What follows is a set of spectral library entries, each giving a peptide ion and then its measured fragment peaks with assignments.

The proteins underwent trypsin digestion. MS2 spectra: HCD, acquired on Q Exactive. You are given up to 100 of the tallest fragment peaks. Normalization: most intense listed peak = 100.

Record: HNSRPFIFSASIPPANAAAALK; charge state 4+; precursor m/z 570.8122
159.091, 11
159.113, 7
169.097, 7 <int(PA)>
171.149, 37
173.128, 6 <int(SI-CO)>
175.119, 11
185.165, 15
195.113, 7 <int(PP)>
197.128, 5
199.144, 12
199.180, 10
201.123, 16 <int(SI)>
207.113, 7 <int(FS-CO)>
213.160, 12
214.086, 5
215.139, 7
218.150, 19
227.175, 23
228.098, 8
229.118, 14
233.165, 34 <int(FI-CO)>
235.107, 6 <int(FS)>
240.098, 9
252.109, 12 <b2>
258.144, 11
260.197, 10 <y2>
261.159, 10 <int(FI)>
266.149, 7 <int(PPA)>
283.140, 12 <int(PAN)>
325.186, 9
326.243, 17
331.197, 9
342.202, 10
353.181, 22
354.177, 10 <int(PANA)>
370.186, 7 <b6 2+>
376.219, 6
380.192, 8 <int(PPAN)>
389.238, 5
402.271, 9 <y4>
408.190, 5
412.730, 15
413.742, 21 <y9 2+>
426.727, 15 <b7 2+>
429.709, 6
451.231, 6 <int(PPANA)>
462.269, 100 <y10 2+>
473.308, 7 <y5>
486.262, 8
490.286, 9
495.242, 6 <b4>
496.251, 8 <int(PANAAA)>
500.261, 30 <b8 2+>
513.763, 6
514.263, 11
516.314, 6
522.265, 7 <int(PPANAA)>
534.771, 20 <b9-H2O 2+>
543.777, 36 <b9 2+>
550.260, 6
552.276, 6
565.300, 10
567.287, 11
579.296, 33 <b10 2+>
587.350, 11
593.268, 30
600.302, 7
603.369, 6
605.299, 7
613.806, 89 <b11-H2O 2+>
622.812, 39 <b11 2+>
649.842, 15
658.388, 30 <y7>
664.341, 20
670.350, 5 <b12-H2O 2+>
672.326, 11
692.338, 10
699.370, 6
715.340, 6
716.396, 8
721.353, 9 <b6-H2O>
729.425, 16 <y8>
732.414, 13
777.426, 8
779.370, 22
785.418, 18
789.428, 13
815.449, 10
826.477, 53 <y9>
852.447, 14 <b7>
858.415, 11
879.447, 17
880.453, 20
923.530, 25 <y10>
926.441, 8
957.480, 9
1027.518, 6
1089.548, 9
1226.606, 26 <b11-H2O>
1244.616, 8 <b11>
Confidence: firm, 99%

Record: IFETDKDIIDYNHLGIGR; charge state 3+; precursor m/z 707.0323
147.113, 12
158.092, 7 <y1-NH3>
159.091, 12
171.113, 27
173.128, 10
175.119, 37 <y1>
185.092, 6
187.144, 20
199.180, 6
200.139, 6
201.123, 17 <int(DI-CO)>
213.087, 6
214.118, 9
215.114, 7 <y2-NH3>
215.139, 14
217.082, 7 <int(TD)>
226.118, 17
228.134, 8 <int(GIG)>
229.118, 10 <int(DI)>
232.140, 18 <y2>
233.164, 94 <a2>
244.129, 16 <int(DK)>
249.123, 16 <int(FE-CO)>
261.159, 42 <b2>
270.181, 8
277.118, 22 <int(FE)>
286.139, 6
298.139, 7
310.175, 7
316.149, 10
326.698, 20 <y6 2+>
345.224, 8 <y3>
357.212, 6 <int(KDI)>
359.155, 8 <int(DKD)>
366.692, 9
390.202, 9 <b3>
402.245, 100 <y4>
415.722, 6
456.737, 10 <y8-NH3 2+>
460.203, 14 <int(TDKD)>
465.251, 13 <y8 2+>
468.245, 6
484.214, 8
486.255, 8
500.272, 7
501.241, 44
515.329, 61 <y5>
522.763, 8 <y9 2+>
571.235, 11
573.288, 9
579.306, 6 <y10 2+>
581.329, 7
589.245, 9
599.339, 7
614.323, 13
614.645, 6
635.848, 6 <y11 2+>
652.388, 34 <y6>
663.360, 6
663.666, 7
669.338, 16 <y17 3+>
684.317, 6
693.364, 7 <y12 2+>
693.863, 8 <y12 2+ 13C>
715.372, 47
736.312, 7
746.403, 18
749.403, 6 <y7-NH3>
757.414, 12 <y13 2+>
757.911, 14 <y13 2+ 13C>
766.432, 23 <y7>
814.441, 39
814.923, 7 <y14 2+>
828.397, 13
830.436, 19
849.396, 16 <b7>
859.487, 6
865.446, 13 <y15 2+>
865.949, 15 <y15 2+ 13C>
912.463, 8 <y8-NH3>
920.963, 7 <y16-H2O 2+>
921.464, 10 <y16-H2O 2+ 13C>
927.526, 14
929.494, 31 <y8>
929.966, 12 <y16 2+>
962.482, 12 <b8>
1003.505, 6 <y17 2+>
1004.003, 15 <y17 2+ 13C>
1024.491, 11
1027.496, 7 <y9-NH3>
1028.584, 7
1044.521, 47 <y9>
1077.503, 6
1143.597, 13
1157.606, 29 <y10>
1180.582, 6
1190.596, 8 <b10>
1243.674, 8
1270.689, 13 <y11>
1385.716, 16 <y12>
Confidence: firm, 99%

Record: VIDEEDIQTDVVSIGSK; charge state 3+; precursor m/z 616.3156
129.066, 5
129.102, 10 <y1-H2O>
130.086, 5 <y1-NH3>
136.076, 6
147.113, 10 <y1>
171.149, 6 <int(VV-CO)>
173.128, 5 <int(SI-CO)>
181.061, 5
183.113, 2 <int(SI-H2O)>
185.165, 100 <a2>
187.108, 16 <int(VS)>
195.077, 5
199.071, 6 <int(TD-H2O)>
199.144, 4 <int(VV)>
201.123, 17 <int(SI)>
212.103, 4 <int(QT-H2O)>
213.087, 2
213.160, 29 <b2>
215.103, 6 <int(DV)>
216.134, 4 <y2-H2O>
217.082, 43 <int(TD)>
227.066, 5 <int(DE-H2O)>
229.118, 14 <int(ID)>
230.113, 2 <int(QT)>
234.145, 13 <y2>
241.081, 3 <int(EE-H2O)>
242.150, 6 <int(IQ)>
245.077, 69 <int(DE)>
258.145, 2 <int(SIG)>
259.093, 2 <int(EE)>
268.166, 3 <int(VVS-H2O)>
273.156, 4 <y3-H2O>
286.176, 2 <int(VVS)>
291.150, 2
291.166, 63 <y3>
310.103, 4
314.171, 5 <int(DVV)>
316.150, 9 <int(TDV)>
327.130, 5 <int(QTD-H2O)>
328.187, 22 <b3>
338.099, 2
340.150, 5 <int(IDE-H2O)>
344.146, 4
345.140, 5 <int(QTD)>
356.109, 16 <int(DEE-H2O)>
357.177, 4 <int(DIQ)>
358.160, 10 <int(IDE)>
374.119, 33 <int(DEE)>
381.177, 2
399.188, 7
404.250, 26 <y4>
409.171, 2
427.182, 6
429.235, 5 <a4>
439.219, 4 <b4-H2O>
441.198, 5
456.244, 2
457.228, 12 <b4>
471.136, 15
473.188, 4
473.273, 4 <y5-H2O>
484.239, 2
487.203, 9 <int(IDEE)>
489.110, 2
489.146, 65 <int(DEED)>
491.282, 81 <y5>
499.270, 7
508.240, 2
508.274, 16 <y10-H2O 2+>
556.226, 4
558.277, 2 <a5>
568.262, 2 <b5-H2O>
572.340, 5 <y6-H2O>
574.235, 7
584.220, 7
586.274, 9 <b5>
588.215, 6
590.351, 82 <y6>
602.230, 26
683.288, 5 <b6-H2O>
689.419, 40 <y7>
701.298, 68 <b6>
715.315, 4
725.381, 2
730.291, 2
786.388, 4 <a7>
804.445, 40 <y8>
814.381, 10 <b7>
887.483, 5 <y9-H2O>
905.493, 59 <y9>
905.583, 2
942.440, 4 <b8>
997.530, 4
998.516, 16
1015.542, 18 <y10-H2O>
1033.552, 11 <y10>
1128.624, 5 <y11-H2O>
1158.519, 2 <b10>
1244.645, 4 <y12-NH3>
1261.664, 4 <y12>
Confidence: firm, 99%

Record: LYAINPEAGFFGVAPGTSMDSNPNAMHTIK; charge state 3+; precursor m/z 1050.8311
227.102, 19
228.134, 17 <int(GVA)>
235.108, 14
242.150, 25
249.159, 55 <a2>
256.129, 30 <int(PGT)>
260.196, 11 <y2>
263.069, 11
268.165, 16 <int(VAP)>
274.140, 12
277.154, 96 <b2>
298.139, 24 <int(PEA)>
299.171, 17 <int(AIN)>
313.186, 8
324.228, 14
327.239, 17
329.149, 12
339.202, 17
341.145, 10 <int(NPE)>
348.191, 100 <b3>
355.161, 11 <int(PEAG)>
361.244, 22 <y3>
362.137, 10
412.182, 8 <int(NPEA)>
417.213, 9
421.173, 8
433.281, 14 <a4>
438.271, 10
461.275, 8 <b4>
462.235, 19 <int(YAIN)>
471.297, 8
474.234, 14
490.287, 19
498.304, 18 <y4>
502.230, 11 <int(PEAGF)>
509.310, 9
536.204, 10
542.334, 15
559.273, 19
575.319, 10 <b5>
579.292, 10
580.345, 10
589.229, 13 <int(PGTSMD)>
591.859, 10
603.370, 11
609.809, 17
629.343, 11 <y5>
649.299, 13 <int(PEAGFF)>
674.410, 23
706.317, 13
745.447, 40
777.395, 10
790.302, 10
805.390, 13
842.384, 10 <y16-NH3 2+>
844.512, 23
850.889, 35 <y16 2+>
876.427, 22
886.410, 10 <y17 2+>
886.913, 13 <y17 2+ 13C>
911.476, 55 <y8>
915.550, 43
981.487, 12
986.588, 63
990.475, 8
1006.536, 9
1025.515, 12 <y9>
1045.491, 11
1085.657, 13
1112.552, 24 <y10>
1179.592, 14
1182.710, 49
1212.123, 16
1218.612, 52
1227.582, 20 <y11>
1243.587, 26
1279.495, 11
1288.599, 16 <y25 2+>
1333.640, 14
1343.503, 13
1357.633, 9
1358.628, 15 <y12>
1410.794, 12
1428.660, 8
1429.661, 8
1434.706, 11
1445.647, 13 <y13>
1581.760, 12
1603.721, 10 <y15>
1682.752, 10 <y16-H2O>
1683.761, 16 <y16-H2O 13C>
1700.773, 87 <y16>
1734.877, 8
1754.807, 8
1771.810, 32 <y17>
1904.755, 8
1927.889, 9 <y19>
1928.914, 11
1968.772, 10
1969.774, 17
Confidence: good, 90%

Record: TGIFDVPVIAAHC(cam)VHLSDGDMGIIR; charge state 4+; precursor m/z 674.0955
185.165, 9 <int(VI-CO)>
187.107, 30 <int(DV-CO)>
197.128, 90 <int(VP)>
199.180, 10 <int(II-CO)>
201.123, 28 <int(LS)>
209.103, 9 <int(AH)>
213.159, 6 <int(VI)>
215.102, 8 <int(DV)>
215.139, 9
217.097, 11
227.139, 11
227.175, 9 <int(II)>
229.118, 14
233.164, 22 <int(IF-CO)>
235.107, 32 <int(FD-CO)>
244.165, 6 <a3>
254.150, 8 <b3-H2O>
261.159, 8 <int(IF)>
263.102, 86 <int(FD)>
263.139, 8
268.165, 8
271.176, 10 <y2-NH3>
272.160, 43 <b3>
280.140, 9 <int(AAH)>
288.202, 7 <y2>
296.196, 6 <int(VPV)>
298.096, 10 <int(HC(cam))>
299.171, 23
310.212, 33 <int(PVI)>
312.155, 8 <int(DVP)>
318.181, 6 <int(GIF)>
320.123, 8
339.203, 7
362.171, 16 <int(FDV)>
369.133, 8 <int(AHC(cam))>
376.186, 31 <int(IFD)>
381.249, 21 <int(PVIA)>
393.224, 7 <int(IAAH)>
397.165, 9 <int(HC(cam)V)>
411.223, 6 <int(DVPV)>
432.255, 6
433.208, 8 <int(GIFD)>
440.171, 8 <int(AAHC(cam))>
445.277, 6
452.286, 13 <int(PVIAA)>
458.308, 13 <y4>
459.223, 10 <int(FDVP)>
479.257, 13
493.255, 27
505.237, 9
533.304, 10
539.241, 8
549.797, 9
553.254, 6
558.357, 6
571.284, 8
589.348, 87 <y5>
598.339, 7
607.302, 12 <y11 2+>
615.314, 8 <b6-H2O>
622.309, 19 <y17 3+>
633.325, 6 <b6>
652.322, 14
655.665, 6
676.302, 6
687.683, 71 <y19 3+>
718.311, 7
720.706, 6 <y20 3+>
721.040, 15 <y20 3+ 13C>
733.419, 9
736.851, 27 <y13 2+>
749.375, 15
761.395, 59 <y7>
789.385, 20
805.381, 50 <y14 2+>
808.401, 6
817.386, 7
840.900, 38 <y15 2+>
848.445, 20
862.464, 9
876.419, 91 <y8>
931.471, 6
932.961, 82 <y17 2+>
963.455, 91 <y9>
982.495, 29 <y18 2+>
985.500, 13
987.425, 7
1021.558, 9
1022.020, 6 <y19-H2O 2+>
1031.021, 100 <y19 2+>
1076.539, 54 <y10>
1138.575, 9
1213.598, 54 <y11>
1276.569, 6
1300.647, 8
1312.666, 24 <y12>
1472.696, 28 <y13>
1609.749, 10 <y14>
1610.757, 11 <y14 13C>
1681.778, 7
Confidence: firm, 99%